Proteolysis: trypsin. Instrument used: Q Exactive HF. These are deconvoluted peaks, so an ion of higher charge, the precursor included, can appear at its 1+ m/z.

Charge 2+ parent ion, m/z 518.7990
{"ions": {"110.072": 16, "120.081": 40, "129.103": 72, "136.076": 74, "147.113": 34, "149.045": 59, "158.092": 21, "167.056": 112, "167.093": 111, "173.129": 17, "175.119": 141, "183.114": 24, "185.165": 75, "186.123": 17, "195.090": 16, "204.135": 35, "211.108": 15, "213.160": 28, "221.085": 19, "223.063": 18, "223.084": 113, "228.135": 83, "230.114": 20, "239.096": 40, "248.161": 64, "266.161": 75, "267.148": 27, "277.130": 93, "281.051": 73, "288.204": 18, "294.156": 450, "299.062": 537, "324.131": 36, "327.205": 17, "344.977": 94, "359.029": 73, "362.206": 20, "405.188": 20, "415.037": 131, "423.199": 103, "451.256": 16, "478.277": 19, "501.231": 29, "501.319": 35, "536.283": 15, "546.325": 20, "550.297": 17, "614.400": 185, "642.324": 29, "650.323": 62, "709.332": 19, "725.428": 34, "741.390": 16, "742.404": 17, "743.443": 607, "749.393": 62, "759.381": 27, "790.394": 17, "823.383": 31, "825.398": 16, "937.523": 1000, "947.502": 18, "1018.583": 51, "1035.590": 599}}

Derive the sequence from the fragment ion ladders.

Precursor: m/z 518.7990; charge: 2+; neutral mass: 1035.583 Da.

y series, reading in from the C-terminus, initial value water plus a proton (19.018):
y1 175.119: +156.101 = R
y2 288.204: +113.085 = L/I
y4 501.319: +213.115 = tentatively G + R, or N + V, order unknown
y5 614.400: +113.081 = L/I
y6 743.443: +129.043 = E
y7 937.523: +194.080 = H(+57.02)
Last y ion to MH+: 99.07 = V

b ladder from the N-terminus, baseline proton = 1.007:
b2 294.156: +293.149 = tentatively H + R, order unknown
b3 423.199: +129.043 = E
b4 536.283: +113.084 = L/I
b5 650.323: +114.040 = N
b6 749.393: +99.070 = V
Between the last b ion and the whole peptide (MH+ - H2O): 269.19 = tentatively L/I + R, order unknown

The peptide VH[Carbamidomethyl]ELNVIR is the match, with a theoretical mass of 1035.583 Da. The mass differences alone cannot distinguish L from I.

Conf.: probable
Ion assignments: 175.12 y_1, 288.20 y_2, 501.32 y_4, 614.40 y_5, 743.44 y_6, 937.52 y_7, 294.16 b_2, 423.20 b_3, 536.28 b_4, 650.32 b_5, 749.39 b_6, 158.09 y_1-NH3, 725.43 y_6-H2O, 405.19 b_3-H2O, 266.16 a_2, 185.17 internal VI-CO, 213.16 internal VI, 228.14 internal LN, 324.13 internal H[Carbamidomethyl]E, 327.21 internal LNV, 110.07 imm H